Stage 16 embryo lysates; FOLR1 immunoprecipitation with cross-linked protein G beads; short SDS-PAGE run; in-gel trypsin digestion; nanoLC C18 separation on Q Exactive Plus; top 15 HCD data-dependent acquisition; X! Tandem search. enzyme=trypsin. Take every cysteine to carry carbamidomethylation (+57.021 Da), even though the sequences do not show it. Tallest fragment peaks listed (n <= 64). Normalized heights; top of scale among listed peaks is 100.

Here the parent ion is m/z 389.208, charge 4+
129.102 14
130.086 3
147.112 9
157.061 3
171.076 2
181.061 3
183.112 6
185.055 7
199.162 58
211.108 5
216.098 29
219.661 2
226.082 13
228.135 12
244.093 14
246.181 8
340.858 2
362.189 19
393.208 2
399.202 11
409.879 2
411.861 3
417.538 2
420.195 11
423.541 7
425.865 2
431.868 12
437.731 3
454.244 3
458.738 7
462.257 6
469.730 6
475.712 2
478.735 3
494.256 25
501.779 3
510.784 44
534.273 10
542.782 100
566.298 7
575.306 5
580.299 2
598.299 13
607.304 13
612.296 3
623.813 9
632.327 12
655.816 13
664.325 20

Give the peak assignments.
- y1+, 147.112
- y2+, 246.181
- y7++, 458.738
- y9++, 542.782
- y9+++, 362.189
- y10++, 607.304
- y11++, 664.325
- b8++, 462.257
- y1-H2O+, 129.102
- y1-NH3+, 130.086
- y9-CH4SO++, 510.784
- y9-NH3++, 534.273
- y10-CH4SO++, 575.306
- y10-H2O++, 598.299
- y11-CH4SO++, 632.327
- y11-NH3++, 655.816
- int(NE-CO), 216.098
- int(NE-H2O), 226.082
- int(LN), 228.135
- int(NE), 244.093
- int(PAER), 454.244

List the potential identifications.
LLNEPAERHTM(ox)VK
Estimated probability: 95%
Could also be: none found